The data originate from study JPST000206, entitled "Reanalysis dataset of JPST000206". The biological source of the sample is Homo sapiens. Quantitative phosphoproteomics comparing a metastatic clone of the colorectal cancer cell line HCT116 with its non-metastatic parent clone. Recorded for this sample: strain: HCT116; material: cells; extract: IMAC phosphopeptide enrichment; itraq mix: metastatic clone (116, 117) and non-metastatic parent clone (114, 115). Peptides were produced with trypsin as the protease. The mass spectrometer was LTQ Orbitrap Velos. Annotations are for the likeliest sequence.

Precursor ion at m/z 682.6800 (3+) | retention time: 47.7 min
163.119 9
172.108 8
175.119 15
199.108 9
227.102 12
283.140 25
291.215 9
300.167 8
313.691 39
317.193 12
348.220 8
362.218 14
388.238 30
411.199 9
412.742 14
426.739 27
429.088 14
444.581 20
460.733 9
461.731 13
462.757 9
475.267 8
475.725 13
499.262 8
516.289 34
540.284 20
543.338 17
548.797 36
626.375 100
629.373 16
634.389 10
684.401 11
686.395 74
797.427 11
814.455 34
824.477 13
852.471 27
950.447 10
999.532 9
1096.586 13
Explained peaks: y1+ +R at 175.12 | y3+ +AA at 317.19 | y5+ +QA at 516.29 | y6+ +L at 629.37 | y7+ +G at 686.40 | y8+ +Q at 814.46 | y10+ +GQ at 999.53 | y11+ +P at 1096.59 | y11++ at 548.80 | b3+ +(itraq4)-RLE at 543.34 | b6+ +T(ph)PE at 950.45 | b6++ at 475.73 | y3-NH3+ at 300.17 | y5-NH3+ at 499.26 | y8-NH3+ at 797.43 | y11-NH3++ at 540.28 | b4-H3PO4+ at 626.38 | b4-H3PO4++ at 313.69 | b5-H3PO4++ at 362.22 | b6-H3PO4+ at 852.47 | b6-H3PO4++ at 426.74 | b7-H3PO4++ at 475.27 | int(PE-CO) at 199.11 | int(PE) at 227.10 | int(PGQ) at 283.14 | int(PGQQ) at 411.20
Peptide call: (itraq4)-RLET(ph)PEPGQQGLQAAAR
How sure: 99%
Calculated mass: 2045.0177 Da
Error: +0.2 ppm
Intensity explained: 77%
Observed mass: 2045.018 Da
Residues whose order the peaks leave open: R1-E3, T4-E6, G8-Q9, Q13-A14